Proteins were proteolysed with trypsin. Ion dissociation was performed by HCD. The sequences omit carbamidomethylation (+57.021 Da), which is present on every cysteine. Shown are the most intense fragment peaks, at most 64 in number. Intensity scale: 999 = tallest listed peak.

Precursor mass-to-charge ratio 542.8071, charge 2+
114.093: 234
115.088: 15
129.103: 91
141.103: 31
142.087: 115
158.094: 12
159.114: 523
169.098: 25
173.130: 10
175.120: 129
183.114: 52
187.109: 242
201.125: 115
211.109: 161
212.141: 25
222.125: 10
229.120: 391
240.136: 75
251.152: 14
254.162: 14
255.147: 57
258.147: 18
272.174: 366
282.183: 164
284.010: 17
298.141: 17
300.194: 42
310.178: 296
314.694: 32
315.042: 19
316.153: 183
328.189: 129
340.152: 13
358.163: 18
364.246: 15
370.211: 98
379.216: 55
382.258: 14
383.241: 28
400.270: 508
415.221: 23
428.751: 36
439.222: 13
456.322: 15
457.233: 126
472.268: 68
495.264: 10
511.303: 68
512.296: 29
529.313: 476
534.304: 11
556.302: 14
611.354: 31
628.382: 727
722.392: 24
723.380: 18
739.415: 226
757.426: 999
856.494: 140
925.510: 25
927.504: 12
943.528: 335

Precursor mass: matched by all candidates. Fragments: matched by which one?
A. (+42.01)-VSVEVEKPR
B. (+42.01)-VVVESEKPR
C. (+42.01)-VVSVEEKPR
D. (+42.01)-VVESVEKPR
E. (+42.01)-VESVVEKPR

Choose A, (+42.01)-VSVEVEKPR.

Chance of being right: 0.99
Assignments:
| m/z | ion |
|---|---|
| 175.120 | y1 |
| 272.174 | y2 |
| 400.270 | y3 |
| 529.313 | y4 |
| 628.382 | y5 |
| 314.694 | y5(2+) |
| 757.426 | y6 |
| 379.216 | y6(2+) |
| 856.494 | y7 |
| 428.751 | y7(2+) |
| 943.528 | y8 |
| 472.268 | y8(2+) |
| 142.087 | b1 |
| 229.120 | b2 |
| 328.189 | b3 |
| 457.233 | b4 |
| 556.302 | b5 |
| 158.094 | y1-NH3 |
| 254.162 | y2-H2O |
| 255.147 | y2-NH3 |
| 382.258 | y3-H2O |
| 383.241 | y3-NH3 |
| 511.303 | y4-H2O |
| 611.354 | y5-NH3 |
| 739.415 | y6-H2O |
| 370.211 | y6-H2O(2+) |
| 925.510 | y8-H2O |
| 211.109 | b2-H2O |
| 310.178 | b3-H2O |
| 439.222 | b4-H2O |
| 114.093 | a1 |
| 201.125 | a2 |
| 300.194 | a3 |
| 159.114 | internal SV-CO |
| 169.098 | internal SV-H2O |
| 187.109 | internal SV |
| 240.136 | internal EK-H2O |
| 258.147 | internal EK |
| 298.141 | internal SVE-H2O |
| 316.153 | internal SVE |
| 340.152 | internal EVE-H2O |
| 358.163 | internal EVE |
| 415.221 | internal SVEV |